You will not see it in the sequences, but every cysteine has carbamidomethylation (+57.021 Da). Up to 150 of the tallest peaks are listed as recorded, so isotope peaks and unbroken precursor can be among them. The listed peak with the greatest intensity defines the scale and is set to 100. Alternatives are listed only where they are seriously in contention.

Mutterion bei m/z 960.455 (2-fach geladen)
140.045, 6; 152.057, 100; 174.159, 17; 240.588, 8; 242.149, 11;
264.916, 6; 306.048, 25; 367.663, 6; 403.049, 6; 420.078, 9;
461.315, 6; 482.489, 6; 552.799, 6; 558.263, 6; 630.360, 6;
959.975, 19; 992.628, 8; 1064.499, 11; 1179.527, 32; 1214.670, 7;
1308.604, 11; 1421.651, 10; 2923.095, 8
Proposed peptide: IQQELEDSSMELENVR
Probability correct: 0.90
Modified residues: none
Share of listed intensity explained: 21%
Backbone bonds with an ion: 5 of 15
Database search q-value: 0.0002
Species: Caenorhabditis elegans
Precursor neutral mass: 1918.895 Da
Assignments:
y10: 1179.527
b2: 242.149
y9: 1064.499
y12: 1421.651
y5: 630.360

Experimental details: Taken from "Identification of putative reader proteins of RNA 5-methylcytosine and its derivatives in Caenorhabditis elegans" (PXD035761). Species: Caenorhabditis elegans. Recorded for this sample: material: whole worm lysate, RNA bait pulldown; time: gravid adult; medium: NGM plates with E. coli HB101. Proteolysis was carried out with trypsin. The data come from Q Exactive. Note that fragments of known charge are reported as if singly charged.